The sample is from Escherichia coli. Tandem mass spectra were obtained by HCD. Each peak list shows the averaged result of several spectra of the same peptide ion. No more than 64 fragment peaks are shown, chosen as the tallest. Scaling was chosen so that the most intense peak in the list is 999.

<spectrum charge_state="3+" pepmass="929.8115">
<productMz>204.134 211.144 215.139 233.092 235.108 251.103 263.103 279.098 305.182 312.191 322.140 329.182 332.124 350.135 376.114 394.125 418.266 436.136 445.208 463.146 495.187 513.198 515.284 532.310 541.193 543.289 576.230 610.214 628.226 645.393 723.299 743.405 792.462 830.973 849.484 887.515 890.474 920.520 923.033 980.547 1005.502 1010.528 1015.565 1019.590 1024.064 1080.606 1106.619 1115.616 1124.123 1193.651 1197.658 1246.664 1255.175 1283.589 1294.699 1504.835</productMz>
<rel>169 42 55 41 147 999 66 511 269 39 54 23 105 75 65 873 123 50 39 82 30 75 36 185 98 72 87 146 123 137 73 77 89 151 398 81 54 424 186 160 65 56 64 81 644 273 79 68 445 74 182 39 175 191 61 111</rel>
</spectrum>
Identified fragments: 204.134 (y2+), 211.144 (int(PL)), 215.139 (int(LT)), 235.108 (int(FS)), 251.103 (a2+), 263.103 (int(DF)), 279.098 (b2+), 305.182 (y3+), 312.191 (int(PLT)), 329.182 (int(NLT)), 332.124 (int(DFS-H2O)), 350.135 (int(DFS)), 376.114 (b3-H2O+), 394.125 (b3+), 418.266 (y4+), 513.198 (a4+), 515.284 (y5-NH3+), 532.310 (y5+), 541.193 (b4+), 610.214 (b5-H2O+), 628.226 (b5+), 645.393 (y6+), 723.299 (b6-H2O+), 792.462 (y7+), 830.973 (y16++), 849.484 (y8+), 887.515 (y17++), 920.520 (y9+), 923.033 (y18++), 980.547 (y19++), 1019.590 (y10+), 1024.064 (y20++), 1080.606 (y21++), 1106.619 (y11+), 1115.616 (y22-NH3++), 1124.123 (y22++), 1193.651 (y12+), 1197.658 (y23++), 1246.664 (y24-NH3++), 1255.175 (y24++), 1283.589 (b11+), 1294.699 (y13+), 1504.835 (y15+)
Interpretation: DYDFSISDALRPLTSSVAGFLNLTGK
Certainty: 0.99
Also possible: nothing close
Modifications: none
Calculated monoisotopic mass: 2786.4127 Da
Organism: Escherichia coli
Order not shown by the fragments: D1-Y2, P12-L13, G25-K26